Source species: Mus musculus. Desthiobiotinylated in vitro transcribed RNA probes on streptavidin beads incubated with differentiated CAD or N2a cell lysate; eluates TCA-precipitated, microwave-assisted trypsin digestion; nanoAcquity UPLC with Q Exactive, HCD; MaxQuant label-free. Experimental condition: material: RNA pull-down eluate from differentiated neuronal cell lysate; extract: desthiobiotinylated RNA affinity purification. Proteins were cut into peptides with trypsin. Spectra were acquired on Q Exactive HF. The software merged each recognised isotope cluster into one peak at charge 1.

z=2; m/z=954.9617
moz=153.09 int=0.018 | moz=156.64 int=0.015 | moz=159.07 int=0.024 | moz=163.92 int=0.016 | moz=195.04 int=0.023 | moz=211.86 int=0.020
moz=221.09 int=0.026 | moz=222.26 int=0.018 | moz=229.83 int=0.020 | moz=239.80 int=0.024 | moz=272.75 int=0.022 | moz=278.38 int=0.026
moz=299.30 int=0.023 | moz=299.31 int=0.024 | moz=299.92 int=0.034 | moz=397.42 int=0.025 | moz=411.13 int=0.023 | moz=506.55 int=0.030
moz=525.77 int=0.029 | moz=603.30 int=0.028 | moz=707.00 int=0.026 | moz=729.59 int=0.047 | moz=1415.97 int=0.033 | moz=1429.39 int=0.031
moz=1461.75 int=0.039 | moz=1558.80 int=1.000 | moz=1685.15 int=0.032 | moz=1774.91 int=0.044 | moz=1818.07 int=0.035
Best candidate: none found
Precursor neutral mass: 1907.909 Da